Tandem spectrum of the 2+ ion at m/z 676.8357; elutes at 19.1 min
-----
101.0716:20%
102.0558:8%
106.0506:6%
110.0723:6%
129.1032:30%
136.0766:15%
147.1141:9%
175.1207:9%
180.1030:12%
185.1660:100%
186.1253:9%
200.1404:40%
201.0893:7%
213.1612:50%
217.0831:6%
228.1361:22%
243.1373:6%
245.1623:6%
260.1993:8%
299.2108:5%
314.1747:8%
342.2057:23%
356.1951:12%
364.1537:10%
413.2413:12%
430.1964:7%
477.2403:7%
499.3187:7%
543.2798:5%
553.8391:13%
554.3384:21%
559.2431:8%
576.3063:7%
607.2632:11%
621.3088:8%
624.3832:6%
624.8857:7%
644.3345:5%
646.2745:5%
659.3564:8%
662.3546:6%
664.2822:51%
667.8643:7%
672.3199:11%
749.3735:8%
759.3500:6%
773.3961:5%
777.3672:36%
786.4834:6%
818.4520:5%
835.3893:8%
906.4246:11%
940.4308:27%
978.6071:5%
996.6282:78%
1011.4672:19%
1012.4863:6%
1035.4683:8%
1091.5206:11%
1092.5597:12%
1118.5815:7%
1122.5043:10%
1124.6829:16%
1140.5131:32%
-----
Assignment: VIEAYLGKEDES
Probability: 99%
Calculated monoisotopic mass: 1351.6507 Da; Organism: Acididesulfobacillus acetoxydans
Peaks accounted for:
y1: 106.0506
y5: 607.2632
y6: 664.2822
y7: 777.3672
y8: 940.4308
y9: 1011.4672
y10: 1140.5131
b2: 213.1612
b3: 342.2057
b4: 413.2413
b5: 576.3063
b10: 1118.5815
y2-H2O: 217.0831
y6-H2O: 646.2745
y7-H2O: 759.3500
y10-H2O: 1122.5043
a2: 185.1660
GK internal: 186.1253
EA internal: 201.0893
IE internal: 243.1373
LGK internal: 299.2108
IEA internal: 314.1747
EAY internal: 364.1537
GKED internal: 430.1964
IEAY internal: 477.2403
imm. E: 102.0558
imm. Y: 136.0766
Further peaks fit a co-eluting peptide: NIQPLGDRVVIK (2+), giving y1 147.1141, b2 228.1361, y2 260.1993, b3 356.1951, y7 786.4834, y9 996.6282, y10 1124.6829

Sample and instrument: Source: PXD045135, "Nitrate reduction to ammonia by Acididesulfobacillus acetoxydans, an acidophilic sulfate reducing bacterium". The sample derives from Acididesulfobacillus acetoxydans. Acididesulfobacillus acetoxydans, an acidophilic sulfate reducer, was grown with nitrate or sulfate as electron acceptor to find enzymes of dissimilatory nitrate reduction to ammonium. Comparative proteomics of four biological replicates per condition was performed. The protein sample was treated with trypsin for digestion. Fragmentation: HCD; instrument: Orbitrap Exploris 480.